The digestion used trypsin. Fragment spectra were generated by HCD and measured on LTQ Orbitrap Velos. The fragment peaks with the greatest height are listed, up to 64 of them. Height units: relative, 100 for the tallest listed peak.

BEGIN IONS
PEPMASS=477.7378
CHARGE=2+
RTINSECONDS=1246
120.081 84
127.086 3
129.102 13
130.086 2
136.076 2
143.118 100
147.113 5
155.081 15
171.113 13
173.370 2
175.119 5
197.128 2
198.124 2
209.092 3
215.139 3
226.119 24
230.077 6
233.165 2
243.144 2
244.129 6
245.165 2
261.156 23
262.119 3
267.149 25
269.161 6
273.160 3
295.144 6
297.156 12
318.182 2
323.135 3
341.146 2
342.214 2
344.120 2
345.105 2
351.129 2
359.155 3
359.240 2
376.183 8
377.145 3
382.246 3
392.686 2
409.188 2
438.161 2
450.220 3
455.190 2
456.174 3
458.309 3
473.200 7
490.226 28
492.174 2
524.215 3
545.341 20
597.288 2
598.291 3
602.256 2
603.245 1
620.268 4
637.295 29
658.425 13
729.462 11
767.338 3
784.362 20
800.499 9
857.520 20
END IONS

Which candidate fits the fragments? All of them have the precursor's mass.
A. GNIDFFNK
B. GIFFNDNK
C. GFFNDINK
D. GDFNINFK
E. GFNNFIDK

B - GIFFNDNK. The b and y ion matches total 2 for A, 9 for B, 2 for C, 3 for D and 1 for E.

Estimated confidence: 0.99
Assigned peaks: 120.081 (F immonium), 129.102 (y1-18), 130.086 (y1-17), 143.118 (a2), 147.113 (y1), 171.113 (b2), 230.077 (int(ND)), 243.144 (y2-18), 244.129 (y2-17), 261.156 (y2), 262.119 (int(FN)), 267.149 (int(FF-28)), 295.144 (int(FF)), 318.182 (b3), 344.120 (int(NDN)), 359.155 (y3-17), 376.183 (y3), 377.145 (int(FND)), 392.686 (y6(2+)), 409.188 (int(FFN)), 473.200 (y4-17), 490.226 (y4), 524.215 (int(FFND)), 620.268 (y5-17), 637.295 (y5), 767.338 (y6-17), 784.362 (y6)